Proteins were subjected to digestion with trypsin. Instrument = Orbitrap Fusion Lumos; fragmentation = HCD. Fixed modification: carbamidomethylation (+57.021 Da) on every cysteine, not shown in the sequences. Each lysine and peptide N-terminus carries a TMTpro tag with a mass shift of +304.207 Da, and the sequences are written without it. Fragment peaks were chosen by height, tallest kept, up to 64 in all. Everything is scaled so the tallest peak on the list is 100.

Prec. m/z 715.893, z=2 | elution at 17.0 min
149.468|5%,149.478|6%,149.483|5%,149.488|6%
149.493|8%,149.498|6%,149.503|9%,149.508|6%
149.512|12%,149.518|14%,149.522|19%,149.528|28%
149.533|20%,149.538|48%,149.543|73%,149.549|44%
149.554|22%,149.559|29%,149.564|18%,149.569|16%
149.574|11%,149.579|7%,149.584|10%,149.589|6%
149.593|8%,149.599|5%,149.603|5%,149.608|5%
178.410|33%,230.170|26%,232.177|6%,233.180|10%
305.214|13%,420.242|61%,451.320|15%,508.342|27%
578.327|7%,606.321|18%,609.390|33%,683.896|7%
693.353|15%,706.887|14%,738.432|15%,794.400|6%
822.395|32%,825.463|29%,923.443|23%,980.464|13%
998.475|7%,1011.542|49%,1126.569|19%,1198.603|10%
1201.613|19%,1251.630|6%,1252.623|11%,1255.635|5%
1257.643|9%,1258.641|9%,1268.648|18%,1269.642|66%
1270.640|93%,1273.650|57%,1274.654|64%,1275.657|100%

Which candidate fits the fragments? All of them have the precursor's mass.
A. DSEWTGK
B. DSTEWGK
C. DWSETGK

C: DWSETGK.

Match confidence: 99%
Peak identities:
ion	m/z
cleaved tag	305.214
b1	420.242
y1	451.320
y2	508.342
a2	578.327
b2	606.321
y3	609.390
b3	693.353
p-H2O²⁺	706.887
y4	738.432
a4	794.400
b4	822.395
y5	825.463
b5	923.443
b6	980.464
y6	1011.542